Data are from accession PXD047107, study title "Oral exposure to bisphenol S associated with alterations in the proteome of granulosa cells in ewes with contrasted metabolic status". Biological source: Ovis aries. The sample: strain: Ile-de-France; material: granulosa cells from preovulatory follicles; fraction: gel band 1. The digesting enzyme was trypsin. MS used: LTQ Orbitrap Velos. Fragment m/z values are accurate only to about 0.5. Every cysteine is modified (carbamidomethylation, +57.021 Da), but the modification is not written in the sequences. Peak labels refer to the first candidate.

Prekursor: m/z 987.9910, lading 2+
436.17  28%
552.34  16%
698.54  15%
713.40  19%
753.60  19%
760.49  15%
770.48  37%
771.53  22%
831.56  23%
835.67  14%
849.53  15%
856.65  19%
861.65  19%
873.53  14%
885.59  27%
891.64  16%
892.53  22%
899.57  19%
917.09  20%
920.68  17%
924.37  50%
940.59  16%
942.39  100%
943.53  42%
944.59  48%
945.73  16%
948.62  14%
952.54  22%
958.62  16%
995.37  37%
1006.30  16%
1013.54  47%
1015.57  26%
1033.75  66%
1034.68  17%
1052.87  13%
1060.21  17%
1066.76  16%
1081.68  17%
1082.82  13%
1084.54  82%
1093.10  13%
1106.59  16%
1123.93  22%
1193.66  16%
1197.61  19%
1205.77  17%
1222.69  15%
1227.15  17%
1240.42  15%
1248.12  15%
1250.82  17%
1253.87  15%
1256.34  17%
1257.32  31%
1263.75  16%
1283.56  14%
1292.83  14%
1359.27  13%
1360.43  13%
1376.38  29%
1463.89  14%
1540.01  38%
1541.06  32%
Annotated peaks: 436.17 y3 | 713.40 y6 | 760.49 b7-18 | 770.48 y7 | 771.53 y7 isotope | 873.53 b8-18 | 885.59 y8 | 891.64 b8 | 942.39 y9 | 943.53 y9 isotope | 944.59 b9-18 | 945.73 b9-18 isotope | 1013.54 y10 | 1015.57 b10-18 | 1033.75 b10 | 1034.68 b10 isotope | 1084.54 y11 | 1197.61 y12 | 1205.77 b12 | 1540.01 b16 | 1541.06 b16 isotope
Candidates, best first:
1. VFFLLSALAAGDGGGYTCR, 99%
Molecular formula: C89H135N23O26S; Monoisotopic mass: 1973.9669 Da; Bond coverage: 8 of 18; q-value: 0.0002; Observed mass: 1973.967 Da; Residues whose order the peaks leave open: V1-A7, G14-Y16, T17-R19